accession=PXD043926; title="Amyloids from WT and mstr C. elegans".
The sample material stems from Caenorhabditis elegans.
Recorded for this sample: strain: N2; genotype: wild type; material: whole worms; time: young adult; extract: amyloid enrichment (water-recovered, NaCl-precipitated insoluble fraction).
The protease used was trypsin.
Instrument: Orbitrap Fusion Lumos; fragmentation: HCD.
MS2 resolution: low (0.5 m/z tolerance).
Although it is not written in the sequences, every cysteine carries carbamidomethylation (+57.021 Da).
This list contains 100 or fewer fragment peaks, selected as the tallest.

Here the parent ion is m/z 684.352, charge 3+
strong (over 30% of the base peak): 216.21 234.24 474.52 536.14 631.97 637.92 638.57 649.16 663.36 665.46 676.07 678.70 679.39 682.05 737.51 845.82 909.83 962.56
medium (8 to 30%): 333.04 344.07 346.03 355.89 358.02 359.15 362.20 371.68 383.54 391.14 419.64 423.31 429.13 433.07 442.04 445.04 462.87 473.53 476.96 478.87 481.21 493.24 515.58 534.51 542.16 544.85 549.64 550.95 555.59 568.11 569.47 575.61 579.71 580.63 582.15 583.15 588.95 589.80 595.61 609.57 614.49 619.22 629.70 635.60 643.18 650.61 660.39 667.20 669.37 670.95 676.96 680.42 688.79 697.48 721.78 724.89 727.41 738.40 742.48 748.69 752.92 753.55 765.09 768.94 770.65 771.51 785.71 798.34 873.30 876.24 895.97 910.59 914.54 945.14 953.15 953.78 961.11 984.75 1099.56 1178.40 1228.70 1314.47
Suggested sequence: TREQVLEDQSKPYDSKK (90%)
Calculated monoisotopic mass: 2050.0331 Da | Share of listed intensity explained: 14% | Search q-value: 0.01 | Protein match: Myosin-4 (unc-54, P02566) | Organism: Caenorhabditis elegans | Measured neutral mass: 2050.034 Da | Residues the ladder does not order: T1-Q4, V5-L6, E7-Q9, S10-K11, P12-D14, S15-K16
Ion assignments: 362.20 [y3] | 737.51 [y6] | 476.96 [y8(2+)] | 768.94 [y13(2+)] | 727.41 [b6] | 1099.56 [b9] | 845.82 [b14(2+)] | 953.15 [b16(2+)] | 678.70 [precursor-H2O(3+)] | 738.40 [y6 iso1]